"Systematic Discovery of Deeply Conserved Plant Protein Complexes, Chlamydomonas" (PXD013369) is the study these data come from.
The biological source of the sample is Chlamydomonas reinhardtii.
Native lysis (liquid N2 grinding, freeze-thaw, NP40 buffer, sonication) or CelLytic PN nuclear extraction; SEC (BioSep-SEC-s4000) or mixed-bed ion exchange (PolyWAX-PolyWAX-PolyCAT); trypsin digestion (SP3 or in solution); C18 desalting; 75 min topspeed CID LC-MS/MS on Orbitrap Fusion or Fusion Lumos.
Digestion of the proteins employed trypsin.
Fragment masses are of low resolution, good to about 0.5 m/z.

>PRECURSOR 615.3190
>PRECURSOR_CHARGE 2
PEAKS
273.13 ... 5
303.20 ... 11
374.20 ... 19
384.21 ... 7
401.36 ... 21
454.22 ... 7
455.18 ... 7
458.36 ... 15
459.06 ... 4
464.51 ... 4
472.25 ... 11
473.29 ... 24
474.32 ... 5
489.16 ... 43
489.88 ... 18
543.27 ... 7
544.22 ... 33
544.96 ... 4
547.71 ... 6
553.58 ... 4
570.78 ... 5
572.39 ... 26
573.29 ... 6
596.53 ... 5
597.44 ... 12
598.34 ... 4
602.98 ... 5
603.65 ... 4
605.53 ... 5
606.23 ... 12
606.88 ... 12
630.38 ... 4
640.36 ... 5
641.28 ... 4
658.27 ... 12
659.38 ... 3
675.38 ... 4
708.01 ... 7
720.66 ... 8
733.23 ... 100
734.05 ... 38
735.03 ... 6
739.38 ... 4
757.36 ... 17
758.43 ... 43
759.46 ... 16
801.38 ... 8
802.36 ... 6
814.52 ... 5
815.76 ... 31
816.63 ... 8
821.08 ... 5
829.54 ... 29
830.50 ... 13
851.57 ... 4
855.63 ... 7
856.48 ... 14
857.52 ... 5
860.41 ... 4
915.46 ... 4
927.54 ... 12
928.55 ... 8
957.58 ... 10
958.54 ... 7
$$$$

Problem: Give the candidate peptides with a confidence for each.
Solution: SGGAQAWVVAGAR (confidence 99%)

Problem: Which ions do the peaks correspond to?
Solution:
- b4, 273.13
- y3, 303.20
- y4, 374.20
- b5-NH3, 384.21
- b6-H2O, 454.22
- b6, 472.25
- y5, 473.29
- y5 isotope, 474.32
- y6, 572.39
- y6 isotope, 573.29
- parent-H2O^2+, 606.23
- b7-H2O, 640.36
- b7, 658.27
- b7 isotope, 659.38
- b8-H2O, 739.38
- b8, 757.36
- y7, 758.43
- y7 isotope, 759.46
- y8, 829.54
- y8 isotope, 830.50
- b9, 856.48
- b9 isotope, 857.52
- b10, 927.54
- b10 isotope, 928.55
- y9, 957.58
- y9 isotope, 958.54